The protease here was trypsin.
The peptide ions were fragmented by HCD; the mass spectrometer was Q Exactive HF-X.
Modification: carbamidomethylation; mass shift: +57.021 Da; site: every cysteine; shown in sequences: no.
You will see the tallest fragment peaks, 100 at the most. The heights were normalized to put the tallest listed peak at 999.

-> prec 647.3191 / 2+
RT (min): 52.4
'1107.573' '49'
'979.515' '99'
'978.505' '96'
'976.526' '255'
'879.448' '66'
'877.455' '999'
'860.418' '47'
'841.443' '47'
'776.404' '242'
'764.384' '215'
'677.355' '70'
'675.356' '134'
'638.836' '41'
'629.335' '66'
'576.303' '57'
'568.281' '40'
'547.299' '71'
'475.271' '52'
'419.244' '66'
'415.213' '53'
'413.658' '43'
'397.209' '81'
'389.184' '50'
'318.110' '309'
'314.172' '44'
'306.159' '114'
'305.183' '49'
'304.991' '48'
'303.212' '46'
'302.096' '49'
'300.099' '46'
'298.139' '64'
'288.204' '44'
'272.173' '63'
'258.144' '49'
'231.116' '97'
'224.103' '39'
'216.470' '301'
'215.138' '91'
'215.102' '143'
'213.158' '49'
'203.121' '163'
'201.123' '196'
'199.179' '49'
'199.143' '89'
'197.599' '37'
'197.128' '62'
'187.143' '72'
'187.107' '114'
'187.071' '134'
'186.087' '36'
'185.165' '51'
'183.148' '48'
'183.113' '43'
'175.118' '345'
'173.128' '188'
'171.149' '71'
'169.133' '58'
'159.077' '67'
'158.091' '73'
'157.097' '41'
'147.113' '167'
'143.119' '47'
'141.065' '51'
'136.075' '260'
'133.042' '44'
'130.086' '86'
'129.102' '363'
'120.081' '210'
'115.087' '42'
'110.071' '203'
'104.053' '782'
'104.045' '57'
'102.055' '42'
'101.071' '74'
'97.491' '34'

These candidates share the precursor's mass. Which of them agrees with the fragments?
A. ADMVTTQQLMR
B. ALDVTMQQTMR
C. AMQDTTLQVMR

ADMVTTQQLMR, candidate A. b and y ions matched in the spectrum: 11 for A, 2 for B and 2 for C.

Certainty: almost certain
Fragment ions:
m/z 175.118: y1
m/z 306.159: y2
m/z 419.244: y3
m/z 547.299: y4
m/z 675.356: y5
m/z 776.404: y6
m/z 877.455: y7
m/z 976.526: y8
m/z 1107.573: y9
m/z 187.071: b2
m/z 318.110: b3
m/z 158.091: y1-NH3
m/z 860.418: y7-NH3
m/z 300.099: b3-H2O
m/z 159.077: a2
m/z 173.128: internal VT-CO
m/z 183.113: internal VT-H2O
m/z 201.123: internal VT
m/z 203.121: internal MV-CO
m/z 231.116: internal MV
m/z 101.071: imm. Q
m/z 104.053: imm. M